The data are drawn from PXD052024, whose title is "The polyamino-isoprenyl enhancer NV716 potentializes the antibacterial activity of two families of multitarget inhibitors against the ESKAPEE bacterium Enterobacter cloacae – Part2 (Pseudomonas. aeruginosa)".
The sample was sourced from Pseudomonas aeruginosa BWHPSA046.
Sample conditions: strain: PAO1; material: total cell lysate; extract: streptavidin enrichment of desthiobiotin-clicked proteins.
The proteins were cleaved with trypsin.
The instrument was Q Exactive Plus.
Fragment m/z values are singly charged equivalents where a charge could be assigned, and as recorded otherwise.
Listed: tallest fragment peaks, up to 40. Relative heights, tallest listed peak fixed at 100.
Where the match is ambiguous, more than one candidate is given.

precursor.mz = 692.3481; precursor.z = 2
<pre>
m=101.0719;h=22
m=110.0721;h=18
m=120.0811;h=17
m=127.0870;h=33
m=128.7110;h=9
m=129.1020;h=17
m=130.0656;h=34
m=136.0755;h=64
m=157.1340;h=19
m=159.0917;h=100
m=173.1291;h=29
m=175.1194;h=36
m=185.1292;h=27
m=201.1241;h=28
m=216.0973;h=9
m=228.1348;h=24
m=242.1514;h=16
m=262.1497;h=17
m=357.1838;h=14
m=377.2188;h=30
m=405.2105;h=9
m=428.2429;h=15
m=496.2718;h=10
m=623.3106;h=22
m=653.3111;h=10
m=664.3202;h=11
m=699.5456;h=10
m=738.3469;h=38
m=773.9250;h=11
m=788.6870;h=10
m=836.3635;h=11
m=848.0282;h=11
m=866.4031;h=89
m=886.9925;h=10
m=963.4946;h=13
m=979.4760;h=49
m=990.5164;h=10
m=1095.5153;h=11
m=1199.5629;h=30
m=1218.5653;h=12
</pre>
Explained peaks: 175.1194 y_1 +R, 623.3106 y_5, 738.3469 y_6 +D, 866.4031 y_7 +Q, 1199.5629 y_10 +GYI, 185.1292 b_2 +LA, 242.1514 b_3 +G, 405.2105 b_4 +Y, 979.4760 b_9, 157.1340 a_2, 377.2188 a_4, 101.0719 immonium Q, 120.0811 immonium F, 136.0755 immonium Y
ID: LAGYIQDAFETR
How sure: very strong
Molecular formula: C62H94N16O20
Precursor mass error: -1.0 ppm
Precursor neutral mass: 1382.682 Da